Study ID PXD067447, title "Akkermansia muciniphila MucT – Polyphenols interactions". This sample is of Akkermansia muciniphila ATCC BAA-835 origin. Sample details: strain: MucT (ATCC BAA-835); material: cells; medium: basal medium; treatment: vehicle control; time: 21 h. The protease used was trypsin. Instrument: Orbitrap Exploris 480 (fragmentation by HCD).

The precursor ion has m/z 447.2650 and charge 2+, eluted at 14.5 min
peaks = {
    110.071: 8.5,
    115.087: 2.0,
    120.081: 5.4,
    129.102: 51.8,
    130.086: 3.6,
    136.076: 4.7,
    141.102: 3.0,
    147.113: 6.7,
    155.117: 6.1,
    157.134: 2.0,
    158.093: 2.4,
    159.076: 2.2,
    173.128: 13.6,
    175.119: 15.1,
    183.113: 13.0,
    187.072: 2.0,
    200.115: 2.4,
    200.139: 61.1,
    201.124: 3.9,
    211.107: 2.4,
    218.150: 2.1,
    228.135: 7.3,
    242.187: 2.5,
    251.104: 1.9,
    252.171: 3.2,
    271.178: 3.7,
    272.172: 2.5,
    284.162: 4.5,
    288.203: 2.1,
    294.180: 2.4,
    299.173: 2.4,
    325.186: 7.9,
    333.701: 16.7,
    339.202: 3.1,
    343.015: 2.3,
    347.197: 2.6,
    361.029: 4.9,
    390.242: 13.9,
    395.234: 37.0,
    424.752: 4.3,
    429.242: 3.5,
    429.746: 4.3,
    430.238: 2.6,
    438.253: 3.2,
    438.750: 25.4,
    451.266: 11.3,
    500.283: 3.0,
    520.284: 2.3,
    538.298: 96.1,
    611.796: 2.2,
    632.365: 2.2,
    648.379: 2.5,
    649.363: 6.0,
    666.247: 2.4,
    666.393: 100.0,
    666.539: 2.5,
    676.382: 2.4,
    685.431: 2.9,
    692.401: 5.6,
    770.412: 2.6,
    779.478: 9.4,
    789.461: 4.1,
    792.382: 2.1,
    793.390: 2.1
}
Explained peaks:
mz,ion
175.119,y1
288.203,y2
451.266,y3
538.298,y4
666.393,y5
333.701,y5++
779.478,y6
390.242,y6++
228.135,b2
158.093,y1-NH3
271.178,y2-NH3
520.284,y4-H2O
648.379,y5-H2O
649.363,y5-NH3
325.186,y5-NH3++
211.107,b2-NH3
339.202,b3-NH3
200.139,a2
438.750,p-NH3++
242.187,LK internal
251.104,SY internal
136.076,imm(Y)
Candidates, best first:
  NLKSYIR [very high]
PTMs: none | Chemical formula: C40H68N12O11 | Cleavages seen: 6 of 6 | Protein match: Trigger factor (tig, B2UQZ3) | Location: 395-401 | Organism: Akkermansia muciniphila